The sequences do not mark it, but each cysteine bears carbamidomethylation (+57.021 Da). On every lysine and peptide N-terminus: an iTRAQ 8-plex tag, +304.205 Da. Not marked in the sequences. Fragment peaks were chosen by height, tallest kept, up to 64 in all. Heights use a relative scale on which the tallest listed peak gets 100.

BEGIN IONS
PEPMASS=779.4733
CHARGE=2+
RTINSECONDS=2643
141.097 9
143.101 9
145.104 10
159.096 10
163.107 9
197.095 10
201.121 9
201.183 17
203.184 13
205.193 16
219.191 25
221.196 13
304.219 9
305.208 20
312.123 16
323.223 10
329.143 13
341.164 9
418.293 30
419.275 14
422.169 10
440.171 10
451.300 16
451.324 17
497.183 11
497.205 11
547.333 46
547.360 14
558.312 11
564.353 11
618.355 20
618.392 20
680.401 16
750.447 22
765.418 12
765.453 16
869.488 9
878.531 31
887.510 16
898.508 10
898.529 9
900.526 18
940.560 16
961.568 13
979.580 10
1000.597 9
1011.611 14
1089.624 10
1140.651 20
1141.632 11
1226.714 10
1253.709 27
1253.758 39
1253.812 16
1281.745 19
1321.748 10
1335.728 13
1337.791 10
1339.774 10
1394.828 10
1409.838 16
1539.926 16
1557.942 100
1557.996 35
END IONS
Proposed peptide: LEAFLTQK 99%
Modified residues: only the fixed ones
Molecular formula: C58[13C]14H120N16[15N]2O19
Share of listed intensity explained: 30%
Annotation:
y1	451.32
y5	940.56
y6	1011.61
y7	1140.65
b1	418.29
b2	547.33
b4	765.45
b5	878.53
b6	979.58
b6-18	961.57
b7-18	1089.62
parent	1557.94

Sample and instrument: The biological material was derived from Felis catus. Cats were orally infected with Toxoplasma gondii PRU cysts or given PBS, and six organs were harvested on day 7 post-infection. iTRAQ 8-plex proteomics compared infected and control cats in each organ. Sample conditions: time: 7 days post-infection. Digestion was done with trypsin. Mass spectrometer: TripleTOF 5600.